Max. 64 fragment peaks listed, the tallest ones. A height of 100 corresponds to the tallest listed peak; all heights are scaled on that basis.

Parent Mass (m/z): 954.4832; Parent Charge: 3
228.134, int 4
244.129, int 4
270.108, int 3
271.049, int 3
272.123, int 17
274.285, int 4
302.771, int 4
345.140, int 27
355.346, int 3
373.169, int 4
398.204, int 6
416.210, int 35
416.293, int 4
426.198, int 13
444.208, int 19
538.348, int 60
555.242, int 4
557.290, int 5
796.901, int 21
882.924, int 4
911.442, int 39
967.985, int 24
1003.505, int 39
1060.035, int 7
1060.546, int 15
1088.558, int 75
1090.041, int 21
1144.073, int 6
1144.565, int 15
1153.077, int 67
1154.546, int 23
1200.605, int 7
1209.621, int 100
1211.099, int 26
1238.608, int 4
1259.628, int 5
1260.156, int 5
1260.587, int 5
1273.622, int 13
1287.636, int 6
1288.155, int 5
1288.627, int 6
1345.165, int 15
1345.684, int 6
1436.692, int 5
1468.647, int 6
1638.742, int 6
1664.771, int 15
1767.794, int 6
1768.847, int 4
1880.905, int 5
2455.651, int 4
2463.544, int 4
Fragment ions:
1209.621	y22++
1088.558	y20++
1153.077	y21++
538.348	y4
1003.505	y18++
911.442	y16++
416.210	a5
345.140	b4
967.985	y17++
796.901	y13++
444.208	b5
272.123	int DGV
1345.165	y25++
1144.565	y21-NH3++
426.198	b5-H2O
1273.622	y11
1060.035	y19++
1200.605	y22-H2O++
1144.073	y21-H2O++
1287.636	b25++
1436.692	y12
557.290	b6
882.924	y15++
228.134	int IGG
373.169	int TDGV
270.108	b3-H2O
Plausible peptides: {"ATDGVIEGIAIGGDRYPGSTFMDHILR": 0.99}
Mods: none; Calculated monoisotopic mass: 2860.4178 Da; Mass error: +3.5 ppm; Share of listed intensity explained: 76%; Bond coverage: 15 of 26; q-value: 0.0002; Measured neutral mass: 2860.428 Da

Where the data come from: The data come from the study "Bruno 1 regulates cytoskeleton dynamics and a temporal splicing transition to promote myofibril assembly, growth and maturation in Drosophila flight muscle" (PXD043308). The specimen is from Drosophila melanogaster. The sample: material: flight muscle. Protease used: trypsin. Spectra from Q Exactive HF, fragmentation method HCD.